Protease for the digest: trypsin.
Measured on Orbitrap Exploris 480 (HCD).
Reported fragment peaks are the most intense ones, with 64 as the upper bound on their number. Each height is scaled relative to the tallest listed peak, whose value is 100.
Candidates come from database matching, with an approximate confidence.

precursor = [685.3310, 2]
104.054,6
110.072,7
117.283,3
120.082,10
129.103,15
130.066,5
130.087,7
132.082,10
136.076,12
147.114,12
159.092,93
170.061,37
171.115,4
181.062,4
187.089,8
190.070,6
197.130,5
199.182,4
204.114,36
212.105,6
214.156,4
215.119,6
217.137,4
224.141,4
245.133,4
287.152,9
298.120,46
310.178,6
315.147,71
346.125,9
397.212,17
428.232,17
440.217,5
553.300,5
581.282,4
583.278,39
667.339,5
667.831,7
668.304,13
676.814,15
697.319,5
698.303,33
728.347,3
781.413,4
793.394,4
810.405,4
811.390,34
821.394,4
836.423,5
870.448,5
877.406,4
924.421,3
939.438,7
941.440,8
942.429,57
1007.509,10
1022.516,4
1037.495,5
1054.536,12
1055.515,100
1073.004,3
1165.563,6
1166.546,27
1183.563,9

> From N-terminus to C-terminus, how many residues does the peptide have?
Peptide length = 11 residues.

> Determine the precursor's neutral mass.
The neutral mass is 1368.647 Da, from (m/z − 1.00728) × 2.

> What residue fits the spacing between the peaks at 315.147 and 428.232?
Subtraction gives 113.085, which matches the residue mass of leucine or isoleucine (L/I) (113.084).

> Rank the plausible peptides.
WQIMIN(deam)GESYK (confidence 99%)

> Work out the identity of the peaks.
mz,ion
104.054,Imm-M
129.103,y1-H2O
130.087,y1-NH3
136.076,Imm-Y
147.114,y1
159.092,Imm-W
217.137,internal IM-CO
245.133,internal IM
287.152,a2
298.120,b2-NH3
310.178,y2
315.147,b2
397.212,y3
428.232,b3
583.278,y5
676.814,precursor-NH3++
698.303,y6
811.390,y7
924.421,y8-H2O
942.429,y8
1037.495,y9-H2O
1055.515,y9
1165.563,y10-H2O
1166.546,y10-NH3
1183.563,y10

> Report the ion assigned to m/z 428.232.
The ion b3 accounts for m/z 428.232: the first 3 residues (WQI), charge 1+.

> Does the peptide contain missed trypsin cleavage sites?
No.